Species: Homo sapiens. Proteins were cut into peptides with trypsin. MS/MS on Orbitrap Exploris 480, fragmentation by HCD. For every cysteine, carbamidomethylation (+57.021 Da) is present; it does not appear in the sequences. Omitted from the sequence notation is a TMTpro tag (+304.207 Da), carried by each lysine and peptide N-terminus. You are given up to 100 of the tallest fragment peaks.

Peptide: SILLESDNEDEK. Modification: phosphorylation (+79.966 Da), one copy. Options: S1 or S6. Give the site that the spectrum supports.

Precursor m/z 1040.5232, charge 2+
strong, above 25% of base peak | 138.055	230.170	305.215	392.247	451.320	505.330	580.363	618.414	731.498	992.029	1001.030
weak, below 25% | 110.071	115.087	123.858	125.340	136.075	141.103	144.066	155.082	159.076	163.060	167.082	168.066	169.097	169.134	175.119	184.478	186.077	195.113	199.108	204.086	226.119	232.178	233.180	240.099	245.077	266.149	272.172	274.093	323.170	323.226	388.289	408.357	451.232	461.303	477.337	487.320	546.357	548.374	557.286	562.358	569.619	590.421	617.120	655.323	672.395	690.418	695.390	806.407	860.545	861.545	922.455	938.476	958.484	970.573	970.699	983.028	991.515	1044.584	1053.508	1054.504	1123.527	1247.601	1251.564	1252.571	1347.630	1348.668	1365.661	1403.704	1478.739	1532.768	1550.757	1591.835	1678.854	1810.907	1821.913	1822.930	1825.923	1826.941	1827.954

b1 at 392.247, b2 at 505.330 and b3 at 618.414 can be matched with the modification on S6, but not with it on S1. The peptide is SILLES[+79.9663]DNEDEK; the site is S6.

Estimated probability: 99%
Matched peaks: 305.215 [cleaved tag], 392.247 [b1], 451.320 [y1], 477.337 [a2], 487.320 [b2-H2O], 505.330 [b2], 562.358 [y2-H2O], 580.363 [y2], 590.421 [a3], 618.414 [b3], 695.390 [y3], 731.498 [b4], 860.545 [b5], 861.545 [b5 13C], 938.476 [y5], 1044.584 [b7-H3PO4], 1053.508 [y6], 1054.504 [y6 13C], 1251.564 [y8-H3PO4]